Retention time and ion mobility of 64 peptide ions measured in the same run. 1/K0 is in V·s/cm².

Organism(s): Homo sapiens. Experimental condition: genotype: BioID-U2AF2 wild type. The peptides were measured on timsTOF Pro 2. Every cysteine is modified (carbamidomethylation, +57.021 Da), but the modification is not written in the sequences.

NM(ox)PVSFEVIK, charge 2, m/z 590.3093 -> 1/K0 0.942, RT 60.2 min
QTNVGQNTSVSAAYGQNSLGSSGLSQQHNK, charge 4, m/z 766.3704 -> 1/K0 1.074, RT 50.5 min
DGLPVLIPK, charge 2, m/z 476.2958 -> 1/K0 0.811, RT 73.3 min
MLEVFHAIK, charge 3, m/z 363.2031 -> 1/K0 0.768, RT 59.7 min
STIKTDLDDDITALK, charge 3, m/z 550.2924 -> 1/K0 0.842, RT 63.5 min
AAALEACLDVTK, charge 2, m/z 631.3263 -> 1/K0 0.949, RT 57.8 min
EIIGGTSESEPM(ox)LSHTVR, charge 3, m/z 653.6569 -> 1/K0 0.960, RT 50.8 min
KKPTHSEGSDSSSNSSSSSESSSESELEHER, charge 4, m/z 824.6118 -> 1/K0 0.992, RT 14.5 min
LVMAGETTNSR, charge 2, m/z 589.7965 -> 1/K0 0.936, RT 34.6 min
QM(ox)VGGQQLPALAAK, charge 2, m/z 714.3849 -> 1/K0 1.006, RT 54.5 min
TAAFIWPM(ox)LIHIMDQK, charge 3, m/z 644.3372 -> 1/K0 0.925, RT 96.0 min
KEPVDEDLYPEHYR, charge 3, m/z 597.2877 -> 1/K0 0.919, RT 45.6 min
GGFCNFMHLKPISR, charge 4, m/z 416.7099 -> 1/K0 0.773, RT 61.0 min
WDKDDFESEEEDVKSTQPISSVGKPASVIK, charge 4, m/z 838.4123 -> 1/K0 1.085, RT 65.4 min
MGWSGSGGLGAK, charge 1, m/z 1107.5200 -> 1/K0 1.421, RT 48.0 min
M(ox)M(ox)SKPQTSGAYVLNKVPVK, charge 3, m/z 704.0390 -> 1/K0 1.035, RT 46.6 min
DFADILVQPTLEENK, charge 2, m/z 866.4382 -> 1/K0 1.096, RT 85.8 min
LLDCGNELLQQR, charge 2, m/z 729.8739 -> 1/K0 1.012, RT 60.5 min
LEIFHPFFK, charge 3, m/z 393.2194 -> 1/K0 0.791, RT 75.7 min
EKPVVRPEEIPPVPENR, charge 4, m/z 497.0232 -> 1/K0 0.868, RT 49.4 min
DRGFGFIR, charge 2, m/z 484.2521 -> 1/K0 0.858, RT 61.1 min
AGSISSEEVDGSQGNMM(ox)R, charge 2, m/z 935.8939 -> 1/K0 1.095, RT 39.6 min
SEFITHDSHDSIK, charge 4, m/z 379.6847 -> 1/K0 0.767, RT 31.8 min
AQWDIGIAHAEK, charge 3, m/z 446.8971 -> 1/K0 0.796, RT 53.7 min
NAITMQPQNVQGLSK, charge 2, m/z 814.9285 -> 1/K0 1.065, RT 55.4 min
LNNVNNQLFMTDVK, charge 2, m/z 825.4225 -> 1/K0 1.080, RT 65.1 min
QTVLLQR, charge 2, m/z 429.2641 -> 1/K0 0.812, RT 44.7 min
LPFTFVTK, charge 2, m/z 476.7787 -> 1/K0 0.847, RT 69.2 min
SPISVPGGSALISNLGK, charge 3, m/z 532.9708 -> 1/K0 0.918, RT 77.9 min
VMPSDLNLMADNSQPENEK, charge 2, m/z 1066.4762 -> 1/K0 1.201, RT 66.9 min
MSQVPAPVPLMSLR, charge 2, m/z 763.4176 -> 1/K0 1.048, RT 80.6 min
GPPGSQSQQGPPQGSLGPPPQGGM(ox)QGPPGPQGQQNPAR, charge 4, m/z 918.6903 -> 1/K0 0.926, RT 51.6 min
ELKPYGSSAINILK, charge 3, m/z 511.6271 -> 1/K0 0.868, RT 62.1 min
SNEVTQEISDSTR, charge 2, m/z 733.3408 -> 1/K0 1.016, RT 44.3 min
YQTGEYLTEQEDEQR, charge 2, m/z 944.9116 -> 1/K0 1.113, RT 47.4 min
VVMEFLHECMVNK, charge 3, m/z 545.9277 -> 1/K0 0.878, RT 65.4 min
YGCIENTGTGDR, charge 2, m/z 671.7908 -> 1/K0 0.959, RT 32.6 min
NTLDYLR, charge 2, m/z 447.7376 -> 1/K0 0.851, RT 50.6 min
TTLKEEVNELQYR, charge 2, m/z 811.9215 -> 1/K0 1.106, RT 55.2 min
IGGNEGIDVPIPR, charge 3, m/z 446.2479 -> 1/K0 0.809, RT 66.5 min
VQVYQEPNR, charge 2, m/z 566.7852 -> 1/K0 0.891, RT 33.6 min
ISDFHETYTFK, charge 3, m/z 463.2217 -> 1/K0 0.815, RT 51.8 min
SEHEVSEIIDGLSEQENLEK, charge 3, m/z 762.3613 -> 1/K0 0.921, RT 73.2 min
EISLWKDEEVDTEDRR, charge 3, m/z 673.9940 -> 1/K0 0.957, RT 55.6 min
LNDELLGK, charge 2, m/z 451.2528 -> 1/K0 0.807, RT 47.4 min
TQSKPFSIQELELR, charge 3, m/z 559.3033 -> 1/K0 0.851, RT 66.9 min
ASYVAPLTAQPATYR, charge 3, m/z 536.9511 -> 1/K0 0.905, RT 59.1 min
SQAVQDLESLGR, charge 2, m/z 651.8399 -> 1/K0 0.968, RT 58.0 min
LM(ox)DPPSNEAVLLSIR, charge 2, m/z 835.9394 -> 1/K0 1.073, RT 73.7 min
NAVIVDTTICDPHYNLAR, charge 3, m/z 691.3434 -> 1/K0 0.999, RT 64.7 min
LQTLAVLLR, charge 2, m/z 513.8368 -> 1/K0 0.869, RT 75.0 min
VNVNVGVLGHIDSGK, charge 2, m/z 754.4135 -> 1/K0 1.081, RT 60.7 min
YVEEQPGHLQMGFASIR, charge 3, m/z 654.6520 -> 1/K0 0.891, RT 64.0 min
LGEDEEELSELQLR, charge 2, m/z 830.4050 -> 1/K0 1.050, RT 71.0 min
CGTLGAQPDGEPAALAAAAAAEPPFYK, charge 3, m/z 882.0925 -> 1/K0 1.136, RT 84.9 min
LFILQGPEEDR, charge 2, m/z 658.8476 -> 1/K0 0.981, RT 68.6 min
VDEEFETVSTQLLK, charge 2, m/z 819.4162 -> 1/K0 1.077, RT 77.0 min
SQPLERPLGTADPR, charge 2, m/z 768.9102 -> 1/K0 1.052, RT 41.0 min
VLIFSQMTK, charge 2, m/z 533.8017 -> 1/K0 0.887, RT 65.3 min
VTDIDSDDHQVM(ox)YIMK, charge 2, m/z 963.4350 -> 1/K0 1.171, RT 56.3 min
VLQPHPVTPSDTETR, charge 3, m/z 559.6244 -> 1/K0 0.844, RT 38.6 min
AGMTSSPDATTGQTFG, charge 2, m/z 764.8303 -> 1/K0 1.023, RT 54.8 min
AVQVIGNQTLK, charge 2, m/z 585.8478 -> 1/K0 0.963, RT 47.4 min
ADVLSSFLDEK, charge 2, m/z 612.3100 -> 1/K0 0.945, RT 78.5 min